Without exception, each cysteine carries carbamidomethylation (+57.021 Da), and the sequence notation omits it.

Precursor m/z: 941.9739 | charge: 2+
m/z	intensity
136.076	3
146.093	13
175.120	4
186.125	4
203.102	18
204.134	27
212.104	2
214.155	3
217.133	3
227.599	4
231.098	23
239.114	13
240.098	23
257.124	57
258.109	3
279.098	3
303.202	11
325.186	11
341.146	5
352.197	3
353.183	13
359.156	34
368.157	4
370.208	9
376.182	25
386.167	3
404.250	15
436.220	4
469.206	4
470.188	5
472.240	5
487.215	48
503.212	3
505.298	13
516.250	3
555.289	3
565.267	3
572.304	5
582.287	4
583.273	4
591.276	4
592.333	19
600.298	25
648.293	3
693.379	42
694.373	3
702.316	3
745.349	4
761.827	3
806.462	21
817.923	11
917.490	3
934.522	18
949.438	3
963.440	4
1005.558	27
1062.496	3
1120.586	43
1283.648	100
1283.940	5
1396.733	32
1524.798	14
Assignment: TEQQIYDAQITSTTVGK
Posterior probability: 99%
Modifications: none; Molecular formula: C80H131N21O31; Calculated mass: 1881.9320 Da; Matched intensity: 82%; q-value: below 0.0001; From protein: PrkA AAA domain-containing protein (MXAN_4046, Q1D548); Protein positions: 405-421; Species: Myxococcus xanthus; Neutral mass: 1881.933 Da
Peak assignments:
  204.13 y2
  303.20 y3
  404.25 y4
  505.30 y5
  592.33 y6
  693.38 y7
  806.46 y8
  934.52 y9
  1005.56 y10
  1120.59 y11
  1283.65 y12
  1396.73 y13
  1524.80 y14
  231.10 b2
  359.16 b3
  487.22 b4
  600.30 b5
  186.13 y2-H2O
  917.49 y9-NH3
  817.92 y15-H2O 2+
  341.15 b3-H2O
  469.21 b4-H2O
  470.19 b4-NH3
  582.29 b5-H2O
  583.27 b5-NH3
  745.35 b6-H2O
  203.10 a2
  572.30 a5
  240.10 internal EQ-H2O
  257.12 internal QQ
  258.11 internal EQ
  279.10 internal YD
  368.16 internal EQQ-H2O
  370.21 internal QQI
  386.17 internal EQQ
  136.08 imm(Y)

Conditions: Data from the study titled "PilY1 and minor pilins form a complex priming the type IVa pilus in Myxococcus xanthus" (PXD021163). The sample comes from Myxococcus xanthus DK 1622. Sample details: strain: DK1622 derivative. Proteolysis: trypsin. Spectrometer: Q Exactive.